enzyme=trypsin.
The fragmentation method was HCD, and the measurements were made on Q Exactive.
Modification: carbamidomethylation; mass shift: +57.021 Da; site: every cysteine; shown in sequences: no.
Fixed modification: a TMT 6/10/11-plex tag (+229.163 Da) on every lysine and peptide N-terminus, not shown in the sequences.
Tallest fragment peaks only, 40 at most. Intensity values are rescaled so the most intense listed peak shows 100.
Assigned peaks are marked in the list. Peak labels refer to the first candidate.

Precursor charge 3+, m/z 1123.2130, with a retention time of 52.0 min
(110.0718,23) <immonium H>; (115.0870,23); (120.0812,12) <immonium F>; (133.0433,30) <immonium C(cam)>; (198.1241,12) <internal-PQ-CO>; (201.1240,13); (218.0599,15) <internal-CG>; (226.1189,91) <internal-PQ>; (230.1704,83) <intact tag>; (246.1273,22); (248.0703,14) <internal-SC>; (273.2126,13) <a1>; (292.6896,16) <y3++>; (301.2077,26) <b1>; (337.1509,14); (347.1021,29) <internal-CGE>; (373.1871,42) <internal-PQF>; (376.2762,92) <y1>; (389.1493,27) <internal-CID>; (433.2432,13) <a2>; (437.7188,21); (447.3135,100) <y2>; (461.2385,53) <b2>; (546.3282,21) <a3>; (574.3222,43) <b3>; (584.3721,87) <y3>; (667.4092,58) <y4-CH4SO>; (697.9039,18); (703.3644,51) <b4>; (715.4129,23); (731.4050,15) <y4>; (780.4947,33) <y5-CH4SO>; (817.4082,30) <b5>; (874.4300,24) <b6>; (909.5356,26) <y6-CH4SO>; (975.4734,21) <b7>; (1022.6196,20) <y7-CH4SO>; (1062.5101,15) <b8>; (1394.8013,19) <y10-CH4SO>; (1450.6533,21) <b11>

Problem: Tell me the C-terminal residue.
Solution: Residue: lysine (K).

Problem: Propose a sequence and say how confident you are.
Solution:
1) ACIENGTSCIDICGEPQFLELM[Oxidation]HAK (near certain)

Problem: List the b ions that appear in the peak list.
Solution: b1, b2, b3, b4, b5, b6, b7, b8 and b11.